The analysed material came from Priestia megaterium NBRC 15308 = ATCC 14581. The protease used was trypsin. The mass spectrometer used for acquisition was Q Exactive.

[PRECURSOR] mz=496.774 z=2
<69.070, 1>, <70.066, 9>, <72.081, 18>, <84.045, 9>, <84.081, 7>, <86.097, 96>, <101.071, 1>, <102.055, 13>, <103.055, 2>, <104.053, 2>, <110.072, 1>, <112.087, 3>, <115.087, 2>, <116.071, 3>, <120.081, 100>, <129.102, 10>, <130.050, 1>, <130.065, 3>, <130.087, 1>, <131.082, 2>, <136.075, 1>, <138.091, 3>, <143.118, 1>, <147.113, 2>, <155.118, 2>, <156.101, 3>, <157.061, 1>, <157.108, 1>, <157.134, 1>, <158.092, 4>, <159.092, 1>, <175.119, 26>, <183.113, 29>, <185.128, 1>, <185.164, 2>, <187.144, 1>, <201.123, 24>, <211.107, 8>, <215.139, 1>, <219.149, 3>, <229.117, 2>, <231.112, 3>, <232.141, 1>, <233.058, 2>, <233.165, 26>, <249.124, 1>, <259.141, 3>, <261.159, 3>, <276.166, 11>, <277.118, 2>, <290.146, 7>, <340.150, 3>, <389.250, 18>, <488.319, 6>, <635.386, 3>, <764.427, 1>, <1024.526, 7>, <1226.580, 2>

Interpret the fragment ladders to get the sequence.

Neutral precursor mass: 991.533 Da, from m/z 496.774 at charge 2+.

The y ions, taken from the C-terminus, build up from water plus a proton (19.018):
y1 175.119: +156.101 = R
y2 276.166: +101.047 = T
y3 389.250: +113.084 = L/I
y4 488.319: +99.069 = V
y5 635.386: +147.067 = F
y6 764.427: +129.041 = E
From the last y ion to the whole peptide (MH+): 228.11 = a gap consistent with D + L/I, or E + V

So far the sequence reads [gap 228.11]EFVLTR, with masses in place of the unread parts. Leu and Ile weigh the same, so both are written L.

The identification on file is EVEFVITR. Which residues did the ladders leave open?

228.11 = EV (calculated 228.111)
The peptide's calculated mass is 991.534 Da.

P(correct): 0.99
Assigned peaks: 72.081 is immonium V; 84.045 is immonium E-H2O; 86.097 is immonium L/I; 102.055 is a1; 112.087 is immonium R-NH3; 120.081 is immonium F; 157.108 is y1-H2O; 158.092 is y1-NH3; 175.119 is y1; 187.144 is int IT-CO; 201.123 is a2; 211.107 is b2-H2O; 215.139 is int IT; 229.117 is b2; 249.124 is int EF-CO; 259.141 is y2-NH3; 276.166 is y2; 277.118 is int EF; 340.150 is b3-H2O; 389.250 is y3; 488.319 is y4; 635.386 is y5; 764.427 is y6